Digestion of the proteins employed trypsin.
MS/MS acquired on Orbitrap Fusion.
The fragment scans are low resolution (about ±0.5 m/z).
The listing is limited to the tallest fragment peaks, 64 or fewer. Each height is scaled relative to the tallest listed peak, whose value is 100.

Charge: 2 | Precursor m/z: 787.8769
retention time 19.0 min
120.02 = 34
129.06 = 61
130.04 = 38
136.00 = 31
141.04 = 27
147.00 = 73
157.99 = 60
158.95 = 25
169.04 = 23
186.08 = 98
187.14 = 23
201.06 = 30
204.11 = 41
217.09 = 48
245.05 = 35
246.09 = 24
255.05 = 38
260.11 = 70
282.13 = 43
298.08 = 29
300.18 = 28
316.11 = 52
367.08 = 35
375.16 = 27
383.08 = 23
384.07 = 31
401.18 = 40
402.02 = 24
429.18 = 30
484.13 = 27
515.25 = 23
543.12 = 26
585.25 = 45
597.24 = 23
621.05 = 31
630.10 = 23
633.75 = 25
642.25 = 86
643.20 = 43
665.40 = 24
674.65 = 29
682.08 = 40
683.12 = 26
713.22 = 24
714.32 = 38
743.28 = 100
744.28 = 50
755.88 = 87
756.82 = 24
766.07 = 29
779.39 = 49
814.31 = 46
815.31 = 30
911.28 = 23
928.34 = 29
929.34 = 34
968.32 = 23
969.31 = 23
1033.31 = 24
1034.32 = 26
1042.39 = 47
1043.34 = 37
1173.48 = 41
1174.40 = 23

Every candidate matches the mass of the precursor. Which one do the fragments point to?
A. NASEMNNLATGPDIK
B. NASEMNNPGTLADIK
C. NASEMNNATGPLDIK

C; NASEMNNATGPLDIK. How many b and y ions does each candidate match? 10 for A, 9 for B and 12 for C.

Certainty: confident
Labelled peaks: y1-H2O = 129.06, y1 = 147.00, a2 = 157.99, b2-NH3 = 169.04, b2 = 186.08, a3 = 245.05, b3-H2O = 255.05, y2 = 260.11, y3 = 375.16, b4-H2O = 384.07, b4 = 402.02, y5 = 585.25, b6-NH3 = 630.10, y6 = 642.25, y6 13C = 643.20, y7 = 743.28, y7 13C = 744.28, y8 = 814.31, y8 13C = 815.31, y9-NH3 = 911.28, y9 = 928.34, y10 = 1042.39, y10 13C = 1043.34, y11 = 1173.48, y11 13C = 1174.40